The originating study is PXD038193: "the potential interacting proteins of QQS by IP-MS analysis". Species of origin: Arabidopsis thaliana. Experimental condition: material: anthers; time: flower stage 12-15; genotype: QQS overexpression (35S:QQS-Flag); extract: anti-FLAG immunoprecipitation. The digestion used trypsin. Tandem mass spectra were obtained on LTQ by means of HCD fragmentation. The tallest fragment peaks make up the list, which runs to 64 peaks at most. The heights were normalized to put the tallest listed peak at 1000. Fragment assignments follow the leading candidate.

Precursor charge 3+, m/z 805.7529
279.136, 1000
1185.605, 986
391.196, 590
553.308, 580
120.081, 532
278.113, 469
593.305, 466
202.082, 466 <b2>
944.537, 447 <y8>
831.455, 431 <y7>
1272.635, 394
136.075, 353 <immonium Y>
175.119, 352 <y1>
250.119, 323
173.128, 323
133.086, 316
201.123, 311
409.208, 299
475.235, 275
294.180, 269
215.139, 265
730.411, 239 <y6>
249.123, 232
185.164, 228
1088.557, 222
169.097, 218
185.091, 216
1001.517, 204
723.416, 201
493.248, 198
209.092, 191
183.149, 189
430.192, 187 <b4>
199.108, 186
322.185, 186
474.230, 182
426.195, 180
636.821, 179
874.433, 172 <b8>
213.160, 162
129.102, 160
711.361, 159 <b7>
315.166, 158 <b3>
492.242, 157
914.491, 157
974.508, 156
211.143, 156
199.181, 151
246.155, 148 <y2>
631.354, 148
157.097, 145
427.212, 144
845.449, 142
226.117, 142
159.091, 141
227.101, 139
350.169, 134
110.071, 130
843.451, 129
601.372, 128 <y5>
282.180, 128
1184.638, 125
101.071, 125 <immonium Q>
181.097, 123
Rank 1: SNLDPALYGPQESVLTEEIIAR
How sure: low, 50%
Competing matches: SNLDPAIYGPQESVLTEEIIAR (low, 50%)
I/L variants: identical fragment masses.